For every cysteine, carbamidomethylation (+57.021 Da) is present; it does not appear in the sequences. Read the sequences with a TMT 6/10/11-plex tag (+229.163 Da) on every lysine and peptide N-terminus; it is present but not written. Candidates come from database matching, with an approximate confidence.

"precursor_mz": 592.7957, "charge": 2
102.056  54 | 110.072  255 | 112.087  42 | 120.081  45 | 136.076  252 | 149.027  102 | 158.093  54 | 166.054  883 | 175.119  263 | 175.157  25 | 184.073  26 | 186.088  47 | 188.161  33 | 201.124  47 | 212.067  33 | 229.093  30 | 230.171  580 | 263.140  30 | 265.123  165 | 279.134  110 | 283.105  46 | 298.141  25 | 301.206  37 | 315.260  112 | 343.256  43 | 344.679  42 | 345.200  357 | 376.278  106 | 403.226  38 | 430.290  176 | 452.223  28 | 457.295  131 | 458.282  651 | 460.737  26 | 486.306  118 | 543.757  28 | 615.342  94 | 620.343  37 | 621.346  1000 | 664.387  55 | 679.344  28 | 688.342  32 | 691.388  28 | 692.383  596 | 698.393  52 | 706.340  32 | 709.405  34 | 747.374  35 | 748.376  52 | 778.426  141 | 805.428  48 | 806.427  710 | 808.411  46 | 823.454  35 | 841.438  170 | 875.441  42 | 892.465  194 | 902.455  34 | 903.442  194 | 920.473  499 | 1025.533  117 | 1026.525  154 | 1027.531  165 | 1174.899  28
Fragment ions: [(102.06, "y1-CH4SO+"), (136.08, "imm(Y)"), (158.09, "internal AN-CO"), (166.05, "y1+"), (186.09, "internal AN"), (201.12, "y2-CH4SO+"), (229.09, "internal NN"), (230.17, "cleaved tag"), (265.12, "y2+"), (345.20, "b1+"), (430.29, "a2+"), (458.28, "b2+"), (621.35, "b3+"), (664.39, "a4+"), (692.38, "b4+"), (806.43, "b5+"), (902.46, "b6-H2O+"), (903.44, "b6-NH3+"), (920.47, "b6+")]
First choice: DLYANNVM[Oxidation]
Reliability: near certain
Chemical formula: C48[13C]4H82N11[15N]O17S
Theoretical neutral mass: 1183.5746 Da
Mass error: +1.9 ppm
Bonds covered: 7 of 7
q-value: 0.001
Protein match: Actin, alpha skeletal muscle (ACTA1, P68133)
Residues: 294-301
Organism: Homo sapiens
Observed mass: 1183.577 Da
Cleavage: one end was not made by the enzyme

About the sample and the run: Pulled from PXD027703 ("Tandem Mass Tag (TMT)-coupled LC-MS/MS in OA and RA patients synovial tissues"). The biological source of the sample is Homo sapiens. Sample details: run type: fraction series; material: synovial tissue; mixed groups: rheumatoid arthritis pools and osteoarthritis pools; extract: high pH reversed-phase peptide fraction. Proteolysis: trypsin. Run on Q Exactive, fragmented with HCD.